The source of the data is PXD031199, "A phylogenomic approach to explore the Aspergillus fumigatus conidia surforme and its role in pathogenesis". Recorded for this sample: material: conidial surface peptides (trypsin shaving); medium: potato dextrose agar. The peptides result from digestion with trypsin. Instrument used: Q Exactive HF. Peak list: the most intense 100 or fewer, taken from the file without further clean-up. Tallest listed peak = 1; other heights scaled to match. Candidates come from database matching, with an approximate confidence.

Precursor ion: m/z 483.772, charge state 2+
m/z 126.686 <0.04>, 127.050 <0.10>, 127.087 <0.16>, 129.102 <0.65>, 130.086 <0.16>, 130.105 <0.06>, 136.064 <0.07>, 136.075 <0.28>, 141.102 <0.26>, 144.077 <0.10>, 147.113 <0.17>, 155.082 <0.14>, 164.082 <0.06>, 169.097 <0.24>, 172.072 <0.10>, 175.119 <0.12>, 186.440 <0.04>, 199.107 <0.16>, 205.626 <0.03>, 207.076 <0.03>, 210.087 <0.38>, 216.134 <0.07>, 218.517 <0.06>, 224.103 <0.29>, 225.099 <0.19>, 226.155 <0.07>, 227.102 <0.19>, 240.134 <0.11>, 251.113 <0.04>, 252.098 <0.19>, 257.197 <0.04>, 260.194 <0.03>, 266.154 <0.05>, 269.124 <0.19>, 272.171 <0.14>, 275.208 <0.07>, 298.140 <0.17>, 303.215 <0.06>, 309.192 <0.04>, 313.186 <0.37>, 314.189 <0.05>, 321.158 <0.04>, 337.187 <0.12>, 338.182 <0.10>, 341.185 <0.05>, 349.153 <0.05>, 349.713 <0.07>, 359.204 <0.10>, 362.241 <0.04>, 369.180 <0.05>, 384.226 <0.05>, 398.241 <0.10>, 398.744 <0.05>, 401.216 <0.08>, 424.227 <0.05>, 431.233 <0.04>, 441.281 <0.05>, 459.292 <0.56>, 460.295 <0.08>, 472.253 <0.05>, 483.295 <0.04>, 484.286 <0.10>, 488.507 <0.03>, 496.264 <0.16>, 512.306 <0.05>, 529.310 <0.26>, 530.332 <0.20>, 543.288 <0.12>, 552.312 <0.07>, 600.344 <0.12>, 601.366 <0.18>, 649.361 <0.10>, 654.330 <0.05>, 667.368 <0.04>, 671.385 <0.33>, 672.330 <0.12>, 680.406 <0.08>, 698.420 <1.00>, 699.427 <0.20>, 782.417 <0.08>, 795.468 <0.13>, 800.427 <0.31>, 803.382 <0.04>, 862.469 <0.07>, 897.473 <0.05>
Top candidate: NGPPAAPSKK [very strong]
Mods: none | Elemental formula: C42H71N13O13 | Calculated monoisotopic mass: 965.5294 Da | Matched intensity: 46% | Backbone bonds with an ion: 8 of 9 | Stretches of unproven order: N1-G2
Peak assignments: 147.113: y1 +K; 275.208: y2 +K; 362.241: y3 +S; 459.292: y4 +P; 530.332: y5 +A; 601.366: y6 +A; 698.420: y7 +P; 349.713: y7²⁺; 795.468: y8 +P; 398.241: y8²⁺; 172.072: b2 +NG; 269.124: b3 +P; 129.102: y1-H2O; 130.086: y1-NH3; 257.197: y2-H2O; 441.281: y4-H2O; 680.406: y7-H2O; 251.113: b3-H2O; 252.098: b3-NH3; 349.153: b4-NH3; 144.077: a2; 240.134: int. PAA; 313.186: int. PSK; 337.187: int. PPAA; 384.226: int. APSK; 552.312: int. PAAPSK; 130.105: y1-H2O isotope; 314.189: int. PSK isotope; 398.744: y8²⁺ isotope; 460.295: y4 isotope; 699.427: y7 isotope